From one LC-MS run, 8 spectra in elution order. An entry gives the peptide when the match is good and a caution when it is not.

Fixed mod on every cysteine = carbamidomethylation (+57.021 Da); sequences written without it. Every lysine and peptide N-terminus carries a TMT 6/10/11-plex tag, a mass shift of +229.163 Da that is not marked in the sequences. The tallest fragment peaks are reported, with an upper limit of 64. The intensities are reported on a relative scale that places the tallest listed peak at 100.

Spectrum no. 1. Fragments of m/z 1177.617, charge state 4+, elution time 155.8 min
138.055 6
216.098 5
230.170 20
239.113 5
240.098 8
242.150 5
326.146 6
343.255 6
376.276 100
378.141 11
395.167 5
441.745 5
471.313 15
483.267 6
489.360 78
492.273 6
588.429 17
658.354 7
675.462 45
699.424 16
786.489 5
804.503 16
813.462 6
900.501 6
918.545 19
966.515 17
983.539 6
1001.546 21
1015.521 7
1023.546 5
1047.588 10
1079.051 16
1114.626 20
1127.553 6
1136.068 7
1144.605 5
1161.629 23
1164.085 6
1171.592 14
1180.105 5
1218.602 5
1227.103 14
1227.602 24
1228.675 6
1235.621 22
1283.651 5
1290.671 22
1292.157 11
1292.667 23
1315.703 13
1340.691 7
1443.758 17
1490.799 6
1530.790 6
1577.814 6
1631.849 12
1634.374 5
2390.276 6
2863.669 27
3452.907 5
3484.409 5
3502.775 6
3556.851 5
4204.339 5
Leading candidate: LQVENSTLNSQSTSLM(+15.99)NQNAQLLIQQSSLENENESVIK selected as M+1 (75%)
Fragment annotation:
138.055 6 ?
216.098 5 internal-SQ
230.170 20 tag ion
239.113 5 ?
240.098 8 ?
242.150 5 internal-QL
326.146 6 ?
343.255 6 b1
376.276 100 y1
378.141 11 ?
395.167 5 ?
441.745 5 ?
471.313 15 b2
483.267 6 ?
489.360 78 y2
492.273 6 ?
588.429 17 y3
658.354 7 ?
675.462 45 y4
699.424 16 b4
786.489 5 y5-18
804.503 16 y5
813.462 6 b5
900.501 6 b6
918.545 19 y6
966.515 17 ?
983.539 6 b7-18
1001.546 21 b7
1015.521 7 ?
1023.546 5 ?
1047.588 10 y7
1079.051 16 ?
1114.626 20 b8
1127.553 6 ?
1136.068 7 ?
1144.605 5 y8-17
1161.629 23 y8
1164.085 6 ?
1171.592 14 ?
1180.105 5 ?
1218.602 5 ?
1227.103 14 ?
1227.602 24 ?
1228.675 6 b9
1235.621 22 ?
1283.651 5 ?
1290.671 22 y9
1292.157 11 ?
1292.667 23 ?
1315.703 13 b10
1340.691 7 ?
1443.758 17 b11
1490.799 6 y11
1530.790 6 b12
1577.814 6 y12
1631.849 12 b13
1634.374 5 ?
2390.276 6 ?
2863.669 27 ?
3452.907 5 ?
3484.409 5 ?
3502.775 6 ?
3556.851 5 ?
4204.339 5 ?

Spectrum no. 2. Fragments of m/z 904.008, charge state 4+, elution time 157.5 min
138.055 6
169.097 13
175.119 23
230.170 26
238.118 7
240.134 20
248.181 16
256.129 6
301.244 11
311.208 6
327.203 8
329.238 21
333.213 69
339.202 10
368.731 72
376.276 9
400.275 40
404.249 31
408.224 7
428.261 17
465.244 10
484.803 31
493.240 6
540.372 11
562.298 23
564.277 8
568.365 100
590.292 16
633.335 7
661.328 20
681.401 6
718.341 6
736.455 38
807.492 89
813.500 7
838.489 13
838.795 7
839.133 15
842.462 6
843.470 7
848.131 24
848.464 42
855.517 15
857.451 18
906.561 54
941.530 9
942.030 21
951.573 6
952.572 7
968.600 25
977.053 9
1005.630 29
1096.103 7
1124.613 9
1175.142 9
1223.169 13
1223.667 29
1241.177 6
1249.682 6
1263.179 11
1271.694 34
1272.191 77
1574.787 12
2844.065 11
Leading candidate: VAPAPAAVVPPTGP(+15.99)GMAPVPTGVFTDIPISNIRR selected as M+2 (60%); or VAPAPAAVVPPTGPGM(+15.99)APVPTGVFTDIPISNIRR selected as M+2 (20%)
Same sequence; the site is what is uncertain.
Fragment annotation (first sequence):
138.055 6 ?
169.097 13 internal-AP
175.119 23 y1
230.170 26 tag ion
238.118 7 internal-PTG-18
240.134 20 internal-APA
248.181 16 ?
256.129 6 internal-PTG
301.244 11 a1
311.208 6 ?
327.203 8 ?
329.238 21 b1
333.213 69 ?
339.202 10 internal-PAAV
368.731 72 ?
376.276 9 ?
400.275 40 b2
404.249 31 ?
408.224 7 internal-PAPAA
428.261 17 y7(2+)
465.244 10 ?
484.803 31 y8(2+)
493.240 6 ?
540.372 11 a4
562.298 23 ?
564.277 8 ?
568.365 100 b4
590.292 16 ?
633.335 7 ?
661.328 20 ?
681.401 6 internal-PISNIR
718.341 6 ?
736.455 38 b6
807.492 89 b7
813.500 7 ?
838.489 13 y7-17
838.795 7 ?
839.133 15 ?
842.462 6 ?
843.470 7 y15(2+)
848.131 24 ?
848.464 42 ?
855.517 15 y7
857.451 18 ?
906.561 54 b8
941.530 9 y17(2+)
942.030 21 y17(2+) M+1
951.573 6 y8-17
952.572 7 y8-17 M+1
968.600 25 y8
977.053 9 y18(2+)
1005.630 29 b9
1096.103 7 ?
1124.613 9 ?
1175.142 9 ?
1223.169 13 ?
1223.667 29 ?
1241.177 6 ?
1249.682 6 ?
1263.179 11 ?
1271.694 34 ?
1272.191 77 ?
1574.787 12 ?
2844.065 11 ?

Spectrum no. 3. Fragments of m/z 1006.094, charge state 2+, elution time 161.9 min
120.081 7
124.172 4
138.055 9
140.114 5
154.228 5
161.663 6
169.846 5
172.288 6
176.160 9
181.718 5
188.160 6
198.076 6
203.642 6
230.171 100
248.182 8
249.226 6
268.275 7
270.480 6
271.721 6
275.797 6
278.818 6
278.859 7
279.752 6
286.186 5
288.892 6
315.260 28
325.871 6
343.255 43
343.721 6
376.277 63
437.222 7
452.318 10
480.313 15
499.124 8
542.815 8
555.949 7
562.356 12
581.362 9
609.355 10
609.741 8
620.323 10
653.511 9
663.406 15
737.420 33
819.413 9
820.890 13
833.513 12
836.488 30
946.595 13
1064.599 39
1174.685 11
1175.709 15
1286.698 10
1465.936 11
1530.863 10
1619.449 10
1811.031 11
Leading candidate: LHEQVLDLGLTWK selected as M+1 (99%)
Chemical formula: C88[13C]8H154N20[15N]2O24; Share of listed intensity explained: 59%; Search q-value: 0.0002; Source protein: Activating signal cointegrator 1 complex subunit 3 (ASCC3, Q8N3C0); Position in protein: 36-48; Organism: Homo sapiens
Fragment annotation:
120.081 7 ?
124.172 4 ?
138.055 9 ?
140.114 5 ?
154.228 5 ?
161.663 6 ?
169.846 5 ?
172.288 6 ?
176.160 9 ?
181.718 5 ?
188.160 6 ?
198.076 6 ?
203.642 6 ?
230.171 100 tag ion
248.182 8 ?
249.226 6 ?
268.275 7 ?
270.480 6 ?
271.721 6 ?
275.797 6 ?
278.818 6 ?
278.859 7 ?
279.752 6 ?
286.186 5 ?
288.892 6 ?
315.260 28 a1
325.871 6 ?
343.255 43 b1
343.721 6 ?
376.277 63 y1
437.222 7 ?
452.318 10 a2
480.313 15 b2
499.124 8 ?
542.815 8 ?
555.949 7 ?
562.356 12 y2
581.362 9 a3
609.355 10 b3
609.741 8 ?
620.323 10 ?
653.511 9 ?
663.406 15 y3
737.420 33 b4
819.413 9 ?
820.890 13 ?
833.513 12 y5
836.488 30 b5
946.595 13 y6
1064.599 39 b7
1174.685 11 ?
1175.709 15 ?
1286.698 10 ?
1465.936 11 ?
1530.863 10 y11
1619.449 10 ?
1811.031 11 ?

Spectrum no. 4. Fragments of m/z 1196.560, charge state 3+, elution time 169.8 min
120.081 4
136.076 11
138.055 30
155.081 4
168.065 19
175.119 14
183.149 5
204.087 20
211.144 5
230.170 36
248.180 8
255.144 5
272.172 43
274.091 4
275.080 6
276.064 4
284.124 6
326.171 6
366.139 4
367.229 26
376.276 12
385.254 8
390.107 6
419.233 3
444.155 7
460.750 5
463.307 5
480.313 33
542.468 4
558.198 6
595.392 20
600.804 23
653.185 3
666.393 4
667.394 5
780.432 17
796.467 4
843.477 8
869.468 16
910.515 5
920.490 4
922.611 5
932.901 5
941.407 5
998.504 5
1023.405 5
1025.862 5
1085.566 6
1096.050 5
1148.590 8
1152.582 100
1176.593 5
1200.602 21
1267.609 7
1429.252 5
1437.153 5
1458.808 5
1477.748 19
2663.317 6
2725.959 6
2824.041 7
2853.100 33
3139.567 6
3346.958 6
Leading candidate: HLWNGTFDYENCDINPLDPGECNPLIPR selected as M+2 (60%); or HLWNGTFDYENCDIN(+0.98)PLDPGECNPLIPR selected as M+1 (35%)
A deamidated peptide is hard to tell from a heavier isotope of the unmodified one.
Source protein: Supervillin (SVIL, O95425); Position in protein: 1625-1652; Organism: Homo sapiens
Fragment annotation (first sequence):
120.081 4 imm F
136.076 11 imm Y
138.055 30 ?
155.081 4 internal-PG
168.065 19 ?
175.119 14 y1
183.149 5 internal-PL-28
204.087 20 ?
211.144 5 internal-PL
230.170 36 tag ion
248.180 8 ?
255.144 5 y2-17
272.172 43 y2
274.091 4 ?
275.080 6 internal-NC
276.064 4 internal-CD
284.124 6 internal-PGE
326.171 6 internal-PLD
366.139 4 ?
367.229 26 b1
376.276 12 ?
385.254 8 y3
390.107 6 internal-NCD
419.233 3 b5(2+)
444.155 7 internal-PGEC
460.750 5 b6-18(2+)
463.307 5 ?
480.313 33 b2
542.468 4 ?
558.198 6 internal-PGECN
595.392 20 y5
600.804 23 b8(2+)
653.185 3 ?
666.393 4 b3
667.394 5 b3 M+1
780.432 17 b4
796.467 4 ?
843.477 8 ?
869.468 16 y7
910.515 5 ?
920.490 4 b6-18
922.611 5 ?
932.901 5 b13-17(2+)
941.407 5 b13(2+)
998.504 5 y8
1023.405 5 ?
1025.862 5 ?
1085.566 6 b7
1096.050 5 ?
1148.590 8 ?
1152.582 100 y10
1176.593 5 ?
1200.602 21 b8
1267.609 7 y11
1429.252 5 ?
1437.153 5 ?
1458.808 5 ?
1477.748 19 y13
2663.317 6 ?
2725.959 6 ?
2824.041 7 ?
2853.100 33 ?
3139.567 6 ?
3346.958 6 ?

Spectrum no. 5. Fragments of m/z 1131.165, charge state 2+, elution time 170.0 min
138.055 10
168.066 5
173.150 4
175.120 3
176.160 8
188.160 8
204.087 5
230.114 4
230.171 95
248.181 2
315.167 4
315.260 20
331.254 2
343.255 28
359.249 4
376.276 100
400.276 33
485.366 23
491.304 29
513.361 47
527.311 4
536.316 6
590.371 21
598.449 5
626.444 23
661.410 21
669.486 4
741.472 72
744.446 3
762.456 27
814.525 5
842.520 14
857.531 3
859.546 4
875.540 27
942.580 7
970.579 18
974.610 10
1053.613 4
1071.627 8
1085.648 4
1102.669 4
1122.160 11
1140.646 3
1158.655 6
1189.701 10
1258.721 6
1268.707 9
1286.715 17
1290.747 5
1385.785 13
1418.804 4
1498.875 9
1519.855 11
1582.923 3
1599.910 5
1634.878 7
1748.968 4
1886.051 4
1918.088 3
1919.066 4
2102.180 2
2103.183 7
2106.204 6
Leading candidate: LGLLDTQTSQVLTAVDK selected as M+1 (99%)
Chemical formula: C94[13C]8H176N22[15N]2O32; Share of listed intensity explained: 89%; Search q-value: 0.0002; Source protein: Epiplakin (EPPK1, P58107); Position in protein: 1382-1398; Organism: Homo sapiens
Fragment annotation:
138.055 10 ?
168.066 5 ?
173.150 4 ?
175.120 3 ?
176.160 8 ?
188.160 8 ?
204.087 5 ?
230.114 4 internal-TQ
230.171 95 tag ion
248.181 2 ?
315.167 4 internal-SQV
315.260 20 a1
331.254 2 ?
343.255 28 b1
359.249 4 y1-17
376.276 100 y1
400.276 33 b2
485.366 23 a3
491.304 29 y2
513.361 47 b3
527.311 4 ?
536.316 6 ?
590.371 21 y3
598.449 5 a4
626.444 23 b4
661.410 21 y4
669.486 4 ?
741.472 72 b5
744.446 3 y5-18
762.456 27 y5
814.525 5 a6
842.520 14 b6
857.531 3 y6-18
859.546 4 ?
875.540 27 y6
942.580 7 a7
970.579 18 b7
974.610 10 y7
1053.613 4 b8-18
1071.627 8 b8
1085.648 4 y8-17
1102.669 4 y8
1122.160 11 parent-17(2+)
1140.646 3 b9-18
1158.655 6 b9
1189.701 10 y9
1258.721 6 a10
1268.707 9 b10-18
1286.715 17 b10
1290.747 5 y10
1385.785 13 b11
1418.804 4 y11
1498.875 9 b12
1519.855 11 y12
1582.923 3 ?
1599.910 5 b13
1634.878 7 y13
1748.968 4 ?
1886.051 4 ?
1918.088 3 y16
1919.066 4 ?
2102.180 2 ?
2103.183 7 ?
2106.204 6 ?

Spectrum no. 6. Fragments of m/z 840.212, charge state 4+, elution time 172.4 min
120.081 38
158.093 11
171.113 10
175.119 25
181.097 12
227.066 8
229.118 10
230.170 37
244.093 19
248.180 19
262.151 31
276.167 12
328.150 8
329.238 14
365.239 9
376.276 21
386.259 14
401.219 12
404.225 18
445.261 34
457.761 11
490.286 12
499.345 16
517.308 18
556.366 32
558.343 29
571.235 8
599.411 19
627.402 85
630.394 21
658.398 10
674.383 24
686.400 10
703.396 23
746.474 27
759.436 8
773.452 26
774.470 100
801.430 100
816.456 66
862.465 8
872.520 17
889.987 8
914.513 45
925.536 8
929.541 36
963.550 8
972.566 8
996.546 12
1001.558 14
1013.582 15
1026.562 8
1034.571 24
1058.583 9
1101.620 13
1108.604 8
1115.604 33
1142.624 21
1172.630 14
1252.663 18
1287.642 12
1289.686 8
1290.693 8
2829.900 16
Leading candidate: SQLQDLVEFPYVNLHNEVVGIIESRAR selected as M+3 (85%)
Chemical formula: C147[13C]4H241N40[15N]O45; Share of listed intensity explained: 29%; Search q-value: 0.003; Source protein: Nuclear pore complex protein Nup160 (NUP160, Q12769); Position in protein: 1045-1071; Organism: Homo sapiens
Fragment annotation:
120.081 38 imm F
158.093 11 y1-17
171.113 10 ?
175.119 25 y1
181.097 12 ?
227.066 8 ?
229.118 10 ?
230.170 37 tag ion
244.093 19 ?
248.180 19 ?
262.151 31 ?
276.167 12 ?
328.150 8 ?
329.238 14 ?
365.239 9 ?
376.276 21 ?
386.259 14 ?
401.219 12 ?
404.225 18 ?
445.261 34 b2
457.761 11 ?
490.286 12 ?
499.345 16 ?
517.308 18 ?
556.366 32 ?
558.343 29 b3
571.235 8 ?
599.411 19 ?
627.402 85 ?
630.394 21 ?
658.398 10 ?
674.383 24 ?
686.400 10 b4
703.396 23 ?
746.474 27 ?
759.436 8 ?
773.452 26 ?
774.470 100 ?
801.430 100 b5
816.456 66 ?
862.465 8 ?
872.520 17 ?
889.987 8 ?
914.513 45 b6
925.536 8 ?
929.541 36 ?
963.550 8 ?
972.566 8 ?
996.546 12 b7-17
1001.558 14 ?
1013.582 15 b7
1026.562 8 ?
1034.571 24 ?
1058.583 9 ?
1101.620 13 ?
1108.604 8 ?
1115.604 33 ?
1142.624 21 b8
1172.630 14 ?
1252.663 18 ?
1287.642 12 ?
1289.686 8 b9
1290.693 8 b9 M+1
2829.900 16 ?

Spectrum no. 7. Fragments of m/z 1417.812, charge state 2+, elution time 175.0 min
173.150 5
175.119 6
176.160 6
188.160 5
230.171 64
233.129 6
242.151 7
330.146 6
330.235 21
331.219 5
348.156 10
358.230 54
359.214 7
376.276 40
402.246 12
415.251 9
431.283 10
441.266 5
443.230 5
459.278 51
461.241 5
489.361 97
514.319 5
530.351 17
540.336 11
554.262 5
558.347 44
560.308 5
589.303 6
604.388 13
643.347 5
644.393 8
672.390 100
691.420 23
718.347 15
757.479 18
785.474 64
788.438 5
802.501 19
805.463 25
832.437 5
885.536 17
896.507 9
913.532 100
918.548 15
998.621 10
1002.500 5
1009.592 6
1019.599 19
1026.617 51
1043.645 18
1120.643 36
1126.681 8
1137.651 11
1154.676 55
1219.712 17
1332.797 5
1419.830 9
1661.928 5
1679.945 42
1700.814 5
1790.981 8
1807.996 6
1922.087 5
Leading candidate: QTVNLQLQPYSLVTTLNSDLK selected as M+1 (99%)
Chemical formula: C121[13C]8H215N29[15N]2O39; Share of listed intensity explained: 88%; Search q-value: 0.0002; Source protein: Apolipoprotein B-100 (APOB, P04114); Position in protein: 1782-1802; Organism: Homo sapiens
Fragment annotation:
173.150 5 ?
175.119 6 ?
176.160 6 ?
188.160 5 ?
230.171 64 tag ion
233.129 6 ?
242.151 7 internal-LQ
330.146 6 internal-PYS-18
330.235 21 a1
331.219 5 ?
348.156 10 internal-PYS
358.230 54 b1
359.214 7 ?
376.276 40 y1
402.246 12 ?
415.251 9 ?
431.283 10 a2
441.266 5 b2-18
443.230 5 ?
459.278 51 b2
461.241 5 internal-PYSL
489.361 97 y2
514.319 5 ?
530.351 17 a3
540.336 11 b3-18
554.262 5 ?
558.347 44 b3
560.308 5 internal-PYSLV
589.303 6 ?
604.388 13 y3
643.347 5 ?
644.393 8 a4
672.390 100 b4
691.420 23 y4
718.347 15 ?
757.479 18 a5
785.474 64 b5
788.438 5 y5-17
802.501 19 ?
805.463 25 y5
832.437 5 ?
885.536 17 a6
896.507 9 b6-17
913.532 100 b6
918.548 15 y6
998.621 10 a7
1002.500 5 ?
1009.592 6 b7-17
1019.599 19 y7
1026.617 51 b7
1043.645 18 ?
1120.643 36 y8
1126.681 8 a8
1137.651 11 b8-17
1154.676 55 b8
1219.712 17 y9
1332.797 5 y10
1419.830 9 y11
1661.928 5 y13-18
1679.945 42 y13
1700.814 5 ?
1790.981 8 y14-17
1807.996 6 y14
1922.087 5 ?

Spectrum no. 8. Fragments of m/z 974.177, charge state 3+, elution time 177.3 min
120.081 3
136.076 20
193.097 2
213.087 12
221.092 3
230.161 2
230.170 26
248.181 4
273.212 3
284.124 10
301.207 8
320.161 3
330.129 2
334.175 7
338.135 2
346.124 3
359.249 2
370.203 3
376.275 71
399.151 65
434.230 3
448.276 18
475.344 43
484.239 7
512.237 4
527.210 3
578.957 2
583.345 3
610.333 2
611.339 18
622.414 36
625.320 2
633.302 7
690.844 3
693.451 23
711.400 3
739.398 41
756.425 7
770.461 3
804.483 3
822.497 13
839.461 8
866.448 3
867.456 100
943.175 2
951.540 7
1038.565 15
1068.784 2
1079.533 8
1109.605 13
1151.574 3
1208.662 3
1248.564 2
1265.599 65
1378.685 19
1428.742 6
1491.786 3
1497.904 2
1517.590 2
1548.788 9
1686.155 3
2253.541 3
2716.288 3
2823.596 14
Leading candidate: AFYQQPDADIIGYVASEEAFVK selected as M+1 (99%)
Chemical formula: C130[13C]8H205N27[15N]2O40; Share of listed intensity explained: 88%; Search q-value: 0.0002; Source protein: Clathrin light chain B (CLTB, P09497); Position in protein: 160-181; Organism: Homo sapiens
Fragment annotation:
120.081 3 imm F
136.076 20 imm Y
193.097 2 internal-GY-28
213.087 12 internal-PD
221.092 3 internal-GY
230.161 2 ?
230.170 26 tag ion
248.181 4 ?
273.212 3 a1
284.124 10 internal-PDA
301.207 8 b1
320.161 3 internal-GYV
330.129 2 internal-EEA
334.175 7 internal-IGY
338.135 2 ?
346.124 3 internal-SEE
359.249 2 y1-17
370.203 3 ?
376.275 71 y1
399.151 65 internal-PDAD
434.230 3 ?
448.276 18 b2
475.344 43 y2
484.239 7 ?
512.237 4 internal-PDADI
527.210 3 ?
578.957 2 ?
583.345 3 a3
610.333 2 ?
611.339 18 b3
622.414 36 y3
625.320 2 internal-PDADII
633.302 7 ?
690.844 3 ?
693.451 23 y4
711.400 3 a4
739.398 41 b4
756.425 7 ?
770.461 3 ?
804.483 3 y5-18
822.497 13 y5
839.461 8 a5
866.448 3 ?
867.456 100 b5
943.175 2 ?
951.540 7 y6
1038.565 15 y7
1068.784 2 ?
1079.533 8 b7
1109.605 13 y8
1151.574 3 ?
1208.662 3 y9
1248.564 2 b9-17
1265.599 65 b9
1378.685 19 b10
1428.742 6 ?
1491.786 3 ?
1497.904 2 ?
1517.590 2 ?
1548.788 9 b12
1686.155 3 ?
2253.541 3 ?
2716.288 3 ?
2823.596 14 ?

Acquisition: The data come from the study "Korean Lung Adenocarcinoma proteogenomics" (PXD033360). Biological source: Homo sapiens. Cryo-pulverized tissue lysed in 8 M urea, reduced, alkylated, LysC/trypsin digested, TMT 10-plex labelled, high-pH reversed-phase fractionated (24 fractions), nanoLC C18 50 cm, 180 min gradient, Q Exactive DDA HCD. Sample details: material: lung tissue; clinical group: never-smoker lung adenocarcinoma without EGFR or ALK alteration; extract: tryptic peptides, high-pH reversed-phase fraction, global proteome; fraction: 14. Digestion of the proteins employed trypsin. The measurements used Q Exactive as the mass spectrometer and HCD for fragmentation.